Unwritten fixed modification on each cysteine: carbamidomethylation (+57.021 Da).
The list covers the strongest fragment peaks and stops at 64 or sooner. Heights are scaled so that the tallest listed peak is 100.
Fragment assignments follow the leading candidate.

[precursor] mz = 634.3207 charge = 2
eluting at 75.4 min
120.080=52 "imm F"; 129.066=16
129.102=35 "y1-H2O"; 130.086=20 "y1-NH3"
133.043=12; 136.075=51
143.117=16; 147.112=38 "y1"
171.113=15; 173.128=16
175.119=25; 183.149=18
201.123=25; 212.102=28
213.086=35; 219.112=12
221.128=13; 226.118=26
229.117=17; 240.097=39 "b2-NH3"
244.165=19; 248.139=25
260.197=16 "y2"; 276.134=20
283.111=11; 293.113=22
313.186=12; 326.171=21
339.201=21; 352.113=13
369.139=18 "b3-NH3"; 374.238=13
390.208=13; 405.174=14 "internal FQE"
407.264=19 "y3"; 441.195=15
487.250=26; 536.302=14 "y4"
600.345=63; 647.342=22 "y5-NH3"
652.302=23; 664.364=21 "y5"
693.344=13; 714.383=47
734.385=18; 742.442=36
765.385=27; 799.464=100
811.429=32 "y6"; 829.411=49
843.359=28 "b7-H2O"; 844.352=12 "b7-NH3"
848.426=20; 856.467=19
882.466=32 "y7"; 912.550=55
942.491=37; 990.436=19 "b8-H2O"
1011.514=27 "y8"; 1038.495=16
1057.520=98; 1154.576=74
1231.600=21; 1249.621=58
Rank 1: QQEAFQEFLK [near certain]
Mods: none; Monoisotopic mass: 1266.6245 Da; Backbone bonds with an ion: 8 of 9; Precursor neutral mass: 1266.627 Da

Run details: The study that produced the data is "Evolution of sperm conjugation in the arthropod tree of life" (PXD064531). The study traces how sperm conjugation evolved across arthropods and uses comparative proteomics of spermatostyles (sperm conjugate structures) from true bugs to test for molecular convergence with beetles. Spermatostyles pooled from several males were prepared in two replicate samples per species, each split into four gel slices. The sample: organism: Cuerna striata; material: spermatostyles (pooled from several males); extract: SDS-PAGE gel slice, in-gel tryptic digest; fraction: gel slice 2. Digestion: trypsin. Acquired on Orbitrap Fusion Lumos.